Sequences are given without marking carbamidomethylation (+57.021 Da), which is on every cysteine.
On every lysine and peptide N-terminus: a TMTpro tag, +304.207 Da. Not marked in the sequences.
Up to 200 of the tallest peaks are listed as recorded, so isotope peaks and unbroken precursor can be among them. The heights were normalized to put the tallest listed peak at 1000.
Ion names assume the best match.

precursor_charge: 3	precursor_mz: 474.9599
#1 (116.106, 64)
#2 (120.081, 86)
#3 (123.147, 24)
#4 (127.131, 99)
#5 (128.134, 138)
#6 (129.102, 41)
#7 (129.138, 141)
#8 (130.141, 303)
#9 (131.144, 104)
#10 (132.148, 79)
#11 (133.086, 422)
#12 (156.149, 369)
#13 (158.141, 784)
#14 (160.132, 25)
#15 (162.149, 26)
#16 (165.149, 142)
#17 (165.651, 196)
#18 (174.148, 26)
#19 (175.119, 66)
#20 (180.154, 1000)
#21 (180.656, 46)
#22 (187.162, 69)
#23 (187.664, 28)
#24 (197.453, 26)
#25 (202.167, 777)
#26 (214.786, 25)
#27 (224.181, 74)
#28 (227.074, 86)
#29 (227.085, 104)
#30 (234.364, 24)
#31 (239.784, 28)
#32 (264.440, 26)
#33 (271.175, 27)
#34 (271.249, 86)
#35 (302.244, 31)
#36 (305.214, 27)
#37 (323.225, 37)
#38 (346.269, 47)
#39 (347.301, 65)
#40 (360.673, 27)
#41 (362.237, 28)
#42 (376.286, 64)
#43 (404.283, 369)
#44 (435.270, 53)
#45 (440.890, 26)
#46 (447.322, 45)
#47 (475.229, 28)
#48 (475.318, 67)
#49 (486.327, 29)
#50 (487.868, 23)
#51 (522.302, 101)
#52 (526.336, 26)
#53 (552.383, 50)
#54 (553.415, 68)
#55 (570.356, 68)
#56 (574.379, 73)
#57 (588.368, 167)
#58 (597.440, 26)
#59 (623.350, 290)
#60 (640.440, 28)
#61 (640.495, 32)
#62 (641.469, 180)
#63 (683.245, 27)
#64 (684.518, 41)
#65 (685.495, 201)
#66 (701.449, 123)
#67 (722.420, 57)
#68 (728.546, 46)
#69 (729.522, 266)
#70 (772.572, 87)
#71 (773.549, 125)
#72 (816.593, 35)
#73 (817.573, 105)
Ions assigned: 120.081 is imm(F), 127.131 is tag reporter, 128.134 is tag reporter, 129.138 is tag reporter, 130.141 is tag reporter, 131.144 is tag reporter, 132.148 is tag reporter, 175.119 is y1, 271.175 is y2-NH3, 305.214 is cleaved tag, 376.286 is a1, 404.283 is b1, 435.270 is y3, 522.302 is y4, 570.356 is b3-H2O, 588.368 is b3, 623.350 is y5, 701.449 is b4, 722.420 is y6
Matches: {"VPSLVTSFIR": "confident, 99%"}
Molecular formula: C60[13C]7H112N14[15N]2O17
Theoretical neutral mass: 1421.8567 Da
Precursor error: +0.8 ppm
Matched intensity: 27%
Bonds covered: 7 of 9
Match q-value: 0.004
Source protein: Glutathione S-transferase omega-1 (Gsto1, Q9Z339)
Residues: 123-132
Taxon: Rattus norvegicus

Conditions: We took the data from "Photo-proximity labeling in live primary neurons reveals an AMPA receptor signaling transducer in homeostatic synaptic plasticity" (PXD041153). Sample: Rattus norvegicus. Antibody-directed photo-proximity biotinylation in live neurons, streptavidin enrichment, digestion, TMT labelling and fractionation; nanoLC C18 120 min gradient on Orbitrap Exploris 480 with FAIMS (-50/-57/-64 V), positive DDA, HCD. The sample: material: primary neurons. Enzyme used for proteolysis: trypsin. Analysis was carried out on Orbitrap Exploris 480. These are deconvoluted peaks, so an ion of higher charge, the precursor included, can appear at its 1+ m/z.